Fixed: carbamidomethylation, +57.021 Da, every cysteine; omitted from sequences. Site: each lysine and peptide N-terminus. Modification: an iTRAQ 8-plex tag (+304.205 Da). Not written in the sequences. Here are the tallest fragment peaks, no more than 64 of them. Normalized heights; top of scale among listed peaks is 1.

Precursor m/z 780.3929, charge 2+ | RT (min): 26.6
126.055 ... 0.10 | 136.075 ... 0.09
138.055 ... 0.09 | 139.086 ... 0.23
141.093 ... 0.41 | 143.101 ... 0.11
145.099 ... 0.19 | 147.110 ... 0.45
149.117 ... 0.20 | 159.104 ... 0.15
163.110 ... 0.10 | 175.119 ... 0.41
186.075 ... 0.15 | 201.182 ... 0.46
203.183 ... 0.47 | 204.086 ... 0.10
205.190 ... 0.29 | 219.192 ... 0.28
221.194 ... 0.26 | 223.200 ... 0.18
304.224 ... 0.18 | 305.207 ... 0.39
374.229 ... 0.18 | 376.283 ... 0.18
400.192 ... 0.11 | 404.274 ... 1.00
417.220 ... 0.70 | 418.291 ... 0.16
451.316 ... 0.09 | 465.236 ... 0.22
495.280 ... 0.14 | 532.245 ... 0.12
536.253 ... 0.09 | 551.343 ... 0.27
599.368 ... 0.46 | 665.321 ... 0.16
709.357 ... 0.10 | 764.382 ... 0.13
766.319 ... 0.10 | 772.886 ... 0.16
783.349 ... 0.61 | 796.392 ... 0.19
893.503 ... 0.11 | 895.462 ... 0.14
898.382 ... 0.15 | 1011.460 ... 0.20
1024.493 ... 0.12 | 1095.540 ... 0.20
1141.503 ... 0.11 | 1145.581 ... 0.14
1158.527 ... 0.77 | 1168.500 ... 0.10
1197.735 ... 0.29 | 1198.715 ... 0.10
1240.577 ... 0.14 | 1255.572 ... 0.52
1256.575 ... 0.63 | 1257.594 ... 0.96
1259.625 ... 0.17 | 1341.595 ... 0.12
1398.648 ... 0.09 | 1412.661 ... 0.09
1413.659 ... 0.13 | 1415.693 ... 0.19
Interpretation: CAEVSGVNYTR
Probability: 0.90
Alternative assignments: n/a
Modifications: only the fixed ones
Molecular formula: C58[13C]7H106N19[15N]O22S
Error: -0.3 ppm
Intensity explained: 12%
Bonds covered: 6 of 10
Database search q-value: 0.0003
Source protein: Gamma-interferon-inducible lysosomal thiol reductase (C7M84_018780, A0A423SGN1)
Residues: 126-136
Protein's organism: Penaeus vannamei
Identified fragments: Y immonium (136.075) | y(1) (175.119) | b(1) (465.236) | y(4)-NH3 (536.253) | b(3) (665.321) | y(6) (709.357) | b(4) (764.382) | y(7) (796.392) | y(8) (895.462) | y(9) (1024.493) | y(10) (1095.540)

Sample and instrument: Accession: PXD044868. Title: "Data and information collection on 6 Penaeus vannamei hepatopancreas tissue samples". Sample organism: Penaeus vannamei. Digestion of the proteins employed trypsin. MS/MS acquired on Q Exactive HF.